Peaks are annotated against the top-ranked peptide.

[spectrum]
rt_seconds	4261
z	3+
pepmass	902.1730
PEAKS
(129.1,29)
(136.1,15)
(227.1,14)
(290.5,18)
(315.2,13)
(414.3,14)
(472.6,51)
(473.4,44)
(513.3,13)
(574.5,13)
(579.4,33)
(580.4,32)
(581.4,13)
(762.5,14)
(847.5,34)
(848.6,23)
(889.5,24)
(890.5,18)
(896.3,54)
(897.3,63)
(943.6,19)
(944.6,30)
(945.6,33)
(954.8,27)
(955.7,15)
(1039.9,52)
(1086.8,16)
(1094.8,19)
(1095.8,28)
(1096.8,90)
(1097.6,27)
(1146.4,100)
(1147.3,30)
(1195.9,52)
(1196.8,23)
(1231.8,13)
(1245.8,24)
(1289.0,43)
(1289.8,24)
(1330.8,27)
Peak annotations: 897.3 -> y15++, 954.8 -> y16++, 1039.9 -> y18++, 1096.8 -> y19++, 1146.4 -> y20++, 1195.9 -> y21++, 1289.0 -> y23++, 315.2 -> b3, 414.3 -> b4, 945.6 -> y16-H2O++, 896.3 -> precursor-H2O+++
Peptide candidates:
1. KSVVVNGIDLLENVPPRTENELLR, 0.90
PTMs: none | Calculated monoisotopic mass: 2703.4919 Da | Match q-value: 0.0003 | From protein: Coronin-2B (Coro2b, Q8BH44) | Protein positions: 417-440 | Organism: Mus musculus | Precursor neutral mass: 2703.497 Da | Stretches of unproven order: S2-V3, G7-I8, L10-R24

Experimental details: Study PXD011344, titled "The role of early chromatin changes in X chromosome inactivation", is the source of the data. Organism: Mus musculus. Conditions of this sample: strain: TX1072 female embryonic stem cell line or derived clone; material: embryonic stem cell nuclear extract; extract: anti-FLAG immunoprecipitation, on-bead digest. Protease: trypsin. Which instrument and fragmentation? Orbitrap Fusion and HCD. Fragments were measured at unit resolution, so match them within 0.5 m/z.